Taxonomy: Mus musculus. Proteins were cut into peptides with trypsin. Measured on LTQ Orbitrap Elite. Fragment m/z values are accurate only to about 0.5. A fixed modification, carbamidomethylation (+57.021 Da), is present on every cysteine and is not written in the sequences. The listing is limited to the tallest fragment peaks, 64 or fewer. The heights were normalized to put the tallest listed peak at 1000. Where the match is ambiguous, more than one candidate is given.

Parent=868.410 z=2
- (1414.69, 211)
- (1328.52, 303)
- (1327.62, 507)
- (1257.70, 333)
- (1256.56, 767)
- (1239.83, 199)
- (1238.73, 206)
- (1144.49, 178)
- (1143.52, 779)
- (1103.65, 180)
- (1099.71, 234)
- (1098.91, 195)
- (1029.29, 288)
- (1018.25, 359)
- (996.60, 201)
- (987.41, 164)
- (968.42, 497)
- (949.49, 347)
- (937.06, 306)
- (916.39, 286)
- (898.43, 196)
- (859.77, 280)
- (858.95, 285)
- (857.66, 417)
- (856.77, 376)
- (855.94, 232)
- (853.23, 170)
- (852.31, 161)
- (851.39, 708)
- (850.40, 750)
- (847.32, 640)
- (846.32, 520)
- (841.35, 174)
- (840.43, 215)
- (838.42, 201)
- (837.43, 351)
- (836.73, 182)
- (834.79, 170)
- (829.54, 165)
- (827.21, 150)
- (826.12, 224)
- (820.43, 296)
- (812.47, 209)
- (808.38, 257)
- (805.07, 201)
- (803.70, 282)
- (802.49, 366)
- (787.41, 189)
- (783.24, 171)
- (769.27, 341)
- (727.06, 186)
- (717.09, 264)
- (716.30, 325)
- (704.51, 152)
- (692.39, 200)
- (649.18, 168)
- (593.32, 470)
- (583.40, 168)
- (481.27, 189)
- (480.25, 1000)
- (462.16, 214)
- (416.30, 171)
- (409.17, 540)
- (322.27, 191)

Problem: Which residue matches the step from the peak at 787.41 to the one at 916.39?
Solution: Observed 128.98, residue mass 129.04, matched to glutamate (E).

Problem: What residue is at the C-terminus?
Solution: That is arginine (R).

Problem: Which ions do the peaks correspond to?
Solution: 322.27 = y2+, 409.17 = y3+, 462.16 = y4-H2O+, 480.25 = y4+, 481.27 = y4+ M+1, 593.32 = y5+, 692.39 = y6+, 716.30 = b7+, 727.06 = y13++, 769.27 = b8-H2O+, 787.41 = b8+, 802.49 = y7-H2O+, 820.43 = y7+, 898.43 = b9-H2O+, 916.39 = b9+, 949.49 = y8+, 1143.52 = b11+, 1144.49 = b11+ M+1, 1256.56 = b12+, 1257.70 = b12+ M+1, 1327.62 = b13+, 1328.52 = b13+ M+1, 1414.69 = b14+

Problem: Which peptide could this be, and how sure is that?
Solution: [-18.0106]-ETADTDTAEQVIASFR (confidence 90%)

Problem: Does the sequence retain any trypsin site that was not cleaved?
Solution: No.

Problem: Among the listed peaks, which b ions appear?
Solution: b7, b8, b9, b11, b12, b13 and b14.

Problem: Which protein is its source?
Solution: Alpha-actinin-2 (Actn2, Q9JI91), residues 821 to 836.

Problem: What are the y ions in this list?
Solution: y2, y3, y4, y5, y6, y7, y8 and y13.